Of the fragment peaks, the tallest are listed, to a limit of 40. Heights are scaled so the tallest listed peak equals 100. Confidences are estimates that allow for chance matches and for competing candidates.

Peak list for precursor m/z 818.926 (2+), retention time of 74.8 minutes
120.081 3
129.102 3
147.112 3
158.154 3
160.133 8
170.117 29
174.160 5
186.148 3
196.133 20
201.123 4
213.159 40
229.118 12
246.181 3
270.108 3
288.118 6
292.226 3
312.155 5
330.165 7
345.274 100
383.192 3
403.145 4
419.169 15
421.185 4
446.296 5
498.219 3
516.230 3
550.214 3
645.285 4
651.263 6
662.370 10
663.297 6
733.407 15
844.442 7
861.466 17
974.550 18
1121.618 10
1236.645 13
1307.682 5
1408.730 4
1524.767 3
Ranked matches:
  IDTADFLQASESLVK [near certain, 99%]
Modified residues: none | Monoisotopic mass: 1635.8356 Da | Backbone bonds with an ion: 11 of 14 | Protein match: Het1p (HET1, A0A1D8PPA5) | Protein's organism: Candida albicans | Observed mass: 1635.837 Da
Assignments: 120.081 immonium F, 129.102 y1-H2O, 147.112 y1, 201.123 a2, 229.118 b2, 246.181 y2, 270.108 int DTA-H2O, 288.118 int DTA, 312.155 b3-H2O, 330.165 b3, 383.192 b4-H2O, 403.145 int DTAD, 446.296 y4, 498.219 b5-H2O, 516.230 b5, 645.285 b6-H2O, 662.370 y6, 663.297 b6, 733.407 y7, 844.442 y8-NH3, 861.466 y8, 974.550 y9, 1121.618 y10, 1236.645 y11, 1307.682 y12, 1408.730 y13

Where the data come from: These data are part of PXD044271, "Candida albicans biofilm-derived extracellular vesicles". The sample analysed here came from Candida albicans. Conditions of this sample: strain: SC5314; material: biofilm-derived extracellular vesicles; medium: RPMI 1640 with HEPES; time: 48 h biofilm growth. Proteins were proteolysed with trypsin. Instrument of acquisition: Q Exactive HF.